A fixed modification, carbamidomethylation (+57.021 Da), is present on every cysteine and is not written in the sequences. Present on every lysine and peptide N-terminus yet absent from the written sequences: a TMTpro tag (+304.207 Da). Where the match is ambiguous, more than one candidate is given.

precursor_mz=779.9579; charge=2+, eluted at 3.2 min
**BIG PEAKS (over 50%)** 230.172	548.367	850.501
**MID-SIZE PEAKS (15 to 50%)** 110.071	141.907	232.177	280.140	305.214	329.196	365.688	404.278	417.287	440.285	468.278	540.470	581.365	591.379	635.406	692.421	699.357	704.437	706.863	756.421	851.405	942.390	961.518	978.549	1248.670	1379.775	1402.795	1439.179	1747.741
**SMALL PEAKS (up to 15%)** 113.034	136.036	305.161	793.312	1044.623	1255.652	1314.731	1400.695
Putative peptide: YIQGASSPK
Confidence: firm, 98%
Alternatives: n/a
Modifications: only the fixed ones; Calculated mass: 1557.9012 Da; Precursor error: +0.0 ppm; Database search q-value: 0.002; From protein: Voltage-dependent calcium channel subunit alpha-2/delta-2 (CACNA2D2, Q9NY47); Residues: 282-290; Protein's organism: Homo sapiens; Precursor neutral mass: 1557.901 Da; Termini: one end was not made by the enzyme; Residues the ladder does not order: G4-S6, P8-K9
Fragment assignments:
305.21	intact tag
440.29	a1
468.28	b1
548.37	y2
581.37	b2
635.41	y3
704.44	y4-H2O
850.50	y6
961.52	y7-NH3
978.55	y7

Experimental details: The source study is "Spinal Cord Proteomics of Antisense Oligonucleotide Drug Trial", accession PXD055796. Sample: Homo sapiens. Experimental condition: run type: fraction series; material: spinal cord tissue; extract: high-pH reversed-phase peptide fraction; fraction: 06. The digest was prepared with trypsin. Spectra were recorded on Orbitrap Astral using HCD fragmentation.